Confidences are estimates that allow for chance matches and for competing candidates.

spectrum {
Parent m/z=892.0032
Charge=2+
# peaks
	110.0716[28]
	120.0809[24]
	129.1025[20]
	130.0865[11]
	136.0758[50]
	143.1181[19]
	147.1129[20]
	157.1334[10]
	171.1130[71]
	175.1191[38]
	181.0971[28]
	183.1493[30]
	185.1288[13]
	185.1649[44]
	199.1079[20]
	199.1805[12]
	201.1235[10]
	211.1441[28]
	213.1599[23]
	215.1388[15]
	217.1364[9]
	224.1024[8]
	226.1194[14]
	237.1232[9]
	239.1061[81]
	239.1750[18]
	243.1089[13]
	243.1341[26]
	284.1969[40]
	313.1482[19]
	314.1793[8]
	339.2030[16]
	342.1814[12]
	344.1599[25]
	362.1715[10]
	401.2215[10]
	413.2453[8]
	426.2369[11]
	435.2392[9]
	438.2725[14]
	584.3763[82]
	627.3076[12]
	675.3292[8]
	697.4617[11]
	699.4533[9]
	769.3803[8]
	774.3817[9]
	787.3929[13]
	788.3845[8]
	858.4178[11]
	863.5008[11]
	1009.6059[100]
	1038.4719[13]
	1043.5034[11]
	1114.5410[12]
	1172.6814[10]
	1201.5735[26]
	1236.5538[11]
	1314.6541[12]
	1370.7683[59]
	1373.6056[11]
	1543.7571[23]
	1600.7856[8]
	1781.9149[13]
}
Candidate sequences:
1) VALEPTYPSQLPQLVK	99%
Molecular formula: C83H135N19O24; Monoisotopic mass: 1781.9927 Da; Cleavages seen: 7 of 15; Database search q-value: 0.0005; Measured neutral mass: 1781.992 Da; Residues whose order the peaks leave open: V1-A2, P5-Y7, P8-Q10, P12-V15
What each peak is:
  129.1025 y1-H2O+
  130.0865 y1-NH3+
  136.0758 imm. Y
  143.1181 a2+
  147.1129 y1+
  171.1130 b2+
  284.1969 b3+
  313.1482 PSQ internal
  339.2030 QLP internal
  344.1599 PTY-H2O internal
  362.1715 PTY internal
  426.2369 PSQL internal
  438.2725 PQLV internal
  584.3763 y5+
  697.4617 y6+
  1009.6059 y9+
  1370.7683 y12+

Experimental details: Species listed for the study: Spodoptera frugiperda and Trichoplusia ni. Sample details: strain: Sf21; material: cells; extract: tryptic peptides, high pH reversed-phase prefractionated; method: MaxQuant Andromeda peak list, HCD FTMS. The protease used was trypsin. Charge deconvolution was applied to those fragments whose charge was readable.